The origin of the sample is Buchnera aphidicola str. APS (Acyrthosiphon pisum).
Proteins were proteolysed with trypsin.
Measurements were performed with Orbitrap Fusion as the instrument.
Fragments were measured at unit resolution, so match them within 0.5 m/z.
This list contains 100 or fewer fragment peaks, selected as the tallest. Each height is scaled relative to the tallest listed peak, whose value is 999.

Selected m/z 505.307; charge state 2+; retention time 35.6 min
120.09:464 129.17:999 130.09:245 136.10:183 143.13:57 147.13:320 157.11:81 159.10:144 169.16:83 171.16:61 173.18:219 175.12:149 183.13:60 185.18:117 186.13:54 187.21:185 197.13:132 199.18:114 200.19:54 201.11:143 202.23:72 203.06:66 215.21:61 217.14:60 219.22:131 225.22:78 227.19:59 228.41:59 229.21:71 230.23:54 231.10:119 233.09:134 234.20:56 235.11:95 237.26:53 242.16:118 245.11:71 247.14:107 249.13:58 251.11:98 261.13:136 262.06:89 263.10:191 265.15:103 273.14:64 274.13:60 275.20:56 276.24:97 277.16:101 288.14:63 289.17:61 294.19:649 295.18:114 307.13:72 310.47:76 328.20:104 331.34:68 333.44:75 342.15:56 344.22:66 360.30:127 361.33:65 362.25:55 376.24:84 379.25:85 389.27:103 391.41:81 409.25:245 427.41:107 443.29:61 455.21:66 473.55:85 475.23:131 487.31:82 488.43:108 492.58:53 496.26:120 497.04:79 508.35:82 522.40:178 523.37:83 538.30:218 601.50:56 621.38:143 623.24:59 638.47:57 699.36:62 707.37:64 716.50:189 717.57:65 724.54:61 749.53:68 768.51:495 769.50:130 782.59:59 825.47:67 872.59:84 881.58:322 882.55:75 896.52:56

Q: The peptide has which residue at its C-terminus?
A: Lysine (K)

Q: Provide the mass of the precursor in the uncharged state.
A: Taking the proton mass 1.00728 off the m/z and then multiplying by 2 gives 1008.599 Da.

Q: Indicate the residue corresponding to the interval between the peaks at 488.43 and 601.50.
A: Difference 113.07, in line with leucine or isoleucine (L/I) (residue mass 113.08).

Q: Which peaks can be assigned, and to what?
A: 147.13 y1, 294.19 y2, 409.25 y3, 522.40 y4, 621.38 y5, 768.51 y6, 881.58 y7, 242.16 b2, 389.27 b3, 488.43 b4, 601.50 b5, 716.50 b6, 129.17 y1-H2O, 276.24 y2-H2O, 277.16 y2-NH3, 225.22 b2-NH3, 699.36 b6-NH3, 496.26 precursor-H2O++, 120.09 immonium F, 523.37 y4 isotope, 717.57 b6 isotope, 769.50 y6 isotope, 882.55 y7 isotope

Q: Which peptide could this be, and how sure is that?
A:
#1 KLFVLDFK (firm)

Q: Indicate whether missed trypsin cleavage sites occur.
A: Number missed: 1, directly after K1.

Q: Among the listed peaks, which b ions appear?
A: b2, b3, b4, b5 and b6.

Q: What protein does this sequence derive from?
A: Probable protease SohB (sohB, P57370), residues 91 to 98.